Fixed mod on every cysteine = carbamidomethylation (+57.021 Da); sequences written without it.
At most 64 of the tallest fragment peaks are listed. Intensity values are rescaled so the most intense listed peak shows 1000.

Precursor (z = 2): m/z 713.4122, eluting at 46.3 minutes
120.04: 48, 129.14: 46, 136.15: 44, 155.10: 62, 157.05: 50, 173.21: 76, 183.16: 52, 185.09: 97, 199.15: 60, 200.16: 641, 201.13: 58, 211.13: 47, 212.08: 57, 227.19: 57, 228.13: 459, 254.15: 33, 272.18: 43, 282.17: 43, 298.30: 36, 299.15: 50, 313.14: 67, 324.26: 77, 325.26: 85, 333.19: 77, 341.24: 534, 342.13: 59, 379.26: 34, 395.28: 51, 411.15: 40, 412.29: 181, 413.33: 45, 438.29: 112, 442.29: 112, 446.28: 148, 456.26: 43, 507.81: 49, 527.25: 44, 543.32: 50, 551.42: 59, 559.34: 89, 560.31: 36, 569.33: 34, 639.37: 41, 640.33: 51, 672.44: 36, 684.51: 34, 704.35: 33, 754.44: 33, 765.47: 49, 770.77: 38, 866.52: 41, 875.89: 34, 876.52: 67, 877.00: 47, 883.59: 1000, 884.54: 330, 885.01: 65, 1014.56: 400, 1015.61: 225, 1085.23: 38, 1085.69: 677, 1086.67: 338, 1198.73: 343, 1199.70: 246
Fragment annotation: 129.14 [y1-H2O] | 200.16 [a2] | 211.13 [b2-NH3] | 228.13 [b2] | 324.26 [b3-NH3] | 333.19 [y3] | 341.24 [b3] | 395.28 [b4-NH3] | 412.29 [b4] | 413.33 [b4 isotope] | 442.29 [y8++] | 446.28 [y4] | 507.81 [y9++] | 543.32 [b5] | 559.34 [y5] | 560.31 [y5 isotope] | 640.33 [b6] | 672.44 [y6] | 754.44 [b7] | 866.52 [y8-NH3] | 883.59 [y8] | 884.54 [y8 isotope] | 1014.56 [y9] | 1015.61 [y9 isotope] | 1085.69 [y10] | 1086.67 [y10 isotope] | 1198.73 [y11] | 1199.70 [y11 isotope]
ID: NLLAMPNLLIGEK
Assignment confidence: 0.99
Other contenders: nothing close
Modified residues: none | Monoisotopic mass: 1424.8061 Da | Precursor mass error: +2.6 ppm | Intensity explained: 77% | Cleavages seen: 9 of 12

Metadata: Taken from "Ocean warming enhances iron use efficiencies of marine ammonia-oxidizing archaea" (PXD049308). The sample comes from Nitrosopumilus maritimus SCM1. Recorded for this sample: strain: SCM1; material: whole cells; medium: trace metal clean medium with 1 mM ammonia. The peptides come from proteins digested with trypsin. Analysis was carried out on Orbitrap Fusion. Expect fragment mass errors of up to 0.5 m/z.